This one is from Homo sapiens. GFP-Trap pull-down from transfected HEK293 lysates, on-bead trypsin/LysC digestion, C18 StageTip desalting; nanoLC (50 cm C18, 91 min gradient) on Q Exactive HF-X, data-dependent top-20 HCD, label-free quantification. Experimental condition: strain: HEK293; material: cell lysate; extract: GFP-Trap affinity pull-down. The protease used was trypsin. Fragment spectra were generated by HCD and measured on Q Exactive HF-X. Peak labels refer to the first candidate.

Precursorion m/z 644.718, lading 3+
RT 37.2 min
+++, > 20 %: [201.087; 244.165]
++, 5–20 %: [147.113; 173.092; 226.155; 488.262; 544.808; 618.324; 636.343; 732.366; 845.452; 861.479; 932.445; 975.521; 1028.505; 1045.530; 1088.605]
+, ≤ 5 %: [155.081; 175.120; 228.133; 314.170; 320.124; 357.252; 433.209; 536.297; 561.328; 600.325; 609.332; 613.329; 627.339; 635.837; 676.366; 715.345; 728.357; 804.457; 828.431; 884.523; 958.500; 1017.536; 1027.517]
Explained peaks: y(1) +K = 147.113; y(4) 2+ +LIN = 244.165; y(8) = 884.523
Proposed peptides: {"LSVIHRDVKPSNVLINK": "tentative"}
Measured neutral mass: 1931.132 Da
Further peaks fit a co-eluting peptide: AELNGKDGFIPK [z=2] - b(2) = 201.087; b(3) = 314.170; y(3) = 357.252; b(6) = 613.329; y(6) = 676.366; b(7) = 728.357; y(7) = 804.457; y(8) = 861.479; b(9) = 932.445; y(9) = 975.521; b(10) = 1045.530; y(10) = 1088.605